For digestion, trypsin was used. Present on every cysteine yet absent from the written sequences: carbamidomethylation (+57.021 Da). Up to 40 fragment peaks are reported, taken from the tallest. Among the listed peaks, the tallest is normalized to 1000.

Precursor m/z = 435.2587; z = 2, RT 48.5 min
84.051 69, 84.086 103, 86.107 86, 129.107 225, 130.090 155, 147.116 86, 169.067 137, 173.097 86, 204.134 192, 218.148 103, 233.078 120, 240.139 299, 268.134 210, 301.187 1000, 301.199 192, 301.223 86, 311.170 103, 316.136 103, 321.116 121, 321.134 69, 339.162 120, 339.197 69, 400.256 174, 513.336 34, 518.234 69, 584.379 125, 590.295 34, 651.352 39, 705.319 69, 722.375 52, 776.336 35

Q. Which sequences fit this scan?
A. EGVALVPGK (confidence 99%)

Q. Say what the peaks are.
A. 147.116 [y1], 204.134 [y2], 301.187 [y3], 400.256 [y4], 513.336 [y5], 584.379 [y6], 268.134 [b3-H2O], 339.162 [b4-H2O]

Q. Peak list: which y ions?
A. y1, y2, y3, y4, y5 and y6.

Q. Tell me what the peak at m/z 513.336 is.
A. At m/z 513.336: y5, corresponding to the last 5 residues (LVPGK), charge 1+.

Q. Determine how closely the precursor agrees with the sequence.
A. theoretical_mz=435.2582; error=+1.2 ppm.